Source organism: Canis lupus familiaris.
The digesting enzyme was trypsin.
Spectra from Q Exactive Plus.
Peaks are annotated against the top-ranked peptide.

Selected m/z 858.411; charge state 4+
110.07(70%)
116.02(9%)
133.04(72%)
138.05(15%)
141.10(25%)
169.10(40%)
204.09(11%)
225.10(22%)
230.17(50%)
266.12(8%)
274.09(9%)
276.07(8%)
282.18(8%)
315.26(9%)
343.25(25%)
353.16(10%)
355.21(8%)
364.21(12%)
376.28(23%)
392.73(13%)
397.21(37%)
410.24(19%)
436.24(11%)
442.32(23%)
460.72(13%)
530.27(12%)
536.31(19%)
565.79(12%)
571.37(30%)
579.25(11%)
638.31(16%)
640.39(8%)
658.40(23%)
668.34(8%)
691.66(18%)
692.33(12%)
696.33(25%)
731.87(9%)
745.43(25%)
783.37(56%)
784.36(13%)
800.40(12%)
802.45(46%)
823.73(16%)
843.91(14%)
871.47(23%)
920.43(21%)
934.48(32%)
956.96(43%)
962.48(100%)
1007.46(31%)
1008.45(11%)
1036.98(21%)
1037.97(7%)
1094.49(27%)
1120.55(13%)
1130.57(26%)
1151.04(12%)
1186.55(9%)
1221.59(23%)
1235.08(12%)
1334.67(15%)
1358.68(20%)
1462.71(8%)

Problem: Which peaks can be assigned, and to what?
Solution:
immonium H	110.07
immonium C(cam)	133.04
internal PA-28	141.10
internal PA	169.10
internal SH	225.10
cleaved tag	230.17
internal HQ	266.12
internal DC[Carbamidomethyl]	276.07
internal PAL	282.18
a(1)	315.26
b(1)	343.25
internal SHQ	353.16
y(1)	376.28
internal PALD	397.21
b(2)	442.32
y(5)^2	460.72
y(2)	536.31
b(3)	571.37
internal PESHQ	579.25
y(14)^3	638.31
b(4)-18	640.39
b(4)	658.40
y(15)^3	691.66
y(3)	696.33
y(10)^2	731.87
b(5)	745.43
y(4)	783.37
y(11)^2	800.40
b(6)	802.45
y(19)^3	823.73
y(12)^2	843.91
y(5)	920.43
a(7)	934.48
y(14)^2	956.96
b(7)	962.48
y(6)	1007.46
y(15)^2	1036.98
y(16)^2	1094.49
y(7)	1120.55
b(9)	1130.57
y(17)^2	1151.04
y(18)^2	1186.55
y(8)	1221.59
y(19)^2	1235.08
y(9)	1334.67
b(11)	1358.68

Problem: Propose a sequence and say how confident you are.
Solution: [TMT6plex]-LVESSGC[Carbamidomethyl]PALDC[Carbamidomethyl]PESHQITLSHSC[Carbamidomethyl]C[Carbamidomethyl]K[TMT6plex] 99%

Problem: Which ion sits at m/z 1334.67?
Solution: m/z 1334.67 is y(9): the last 9 residues (ITLSHSCCK), charge 1+.

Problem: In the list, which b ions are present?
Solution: b1, b2, b3, b4, b5, b6, b7, b9 and b11.

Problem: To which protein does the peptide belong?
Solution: Protein kinase C-binding protein NELL2 (NELL2, A0A8C0NSH8), residues 416 to 441; it is shared, with other genes numbering 2.